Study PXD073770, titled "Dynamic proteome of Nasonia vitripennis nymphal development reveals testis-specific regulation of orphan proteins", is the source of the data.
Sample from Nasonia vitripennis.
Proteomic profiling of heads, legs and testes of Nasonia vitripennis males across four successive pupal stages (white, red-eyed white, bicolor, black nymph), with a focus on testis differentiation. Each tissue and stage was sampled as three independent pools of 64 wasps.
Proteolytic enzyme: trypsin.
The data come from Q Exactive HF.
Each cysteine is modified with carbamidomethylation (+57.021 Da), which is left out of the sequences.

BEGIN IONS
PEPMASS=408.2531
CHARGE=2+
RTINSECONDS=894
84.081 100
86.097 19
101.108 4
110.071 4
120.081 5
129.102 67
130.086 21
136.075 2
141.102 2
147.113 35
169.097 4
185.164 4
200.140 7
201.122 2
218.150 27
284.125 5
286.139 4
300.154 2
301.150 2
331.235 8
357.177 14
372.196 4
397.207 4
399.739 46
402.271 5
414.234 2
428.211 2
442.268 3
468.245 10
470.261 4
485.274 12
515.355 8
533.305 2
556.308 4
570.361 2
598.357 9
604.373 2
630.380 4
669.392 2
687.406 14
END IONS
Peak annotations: Imm-K-NH3 84.081; Imm-L/I 86.097; a1 101.108; y1-H2O 129.102; y1-NH3 130.086; y1 147.113; b2-NH3 169.097; y2-H2O 200.140; y2-NH3 201.122; y2 218.150; b3-NH3 284.125; GDL internal 286.139; DLA internal 300.154; b3 301.150; y3 331.235; GDLA internal 357.177; b4-NH3 397.207; precursor-NH3^2 399.739; y4 402.271; b4 414.234; b5-NH3 468.245; b5 485.274; y5 515.355; a6 570.361; b6 598.357; y6 630.380; b7 669.392; y7 687.406
First choice: KGDLAIAK, probability 99%
Elemental formula: C36H66N10O11 | Precursor mass error: +0.5 ppm | Matched intensity: 92% | Bonds covered: 7 of 7 | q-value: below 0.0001 | Observed mass: 814.492 Da | Order not shown by the fragments: none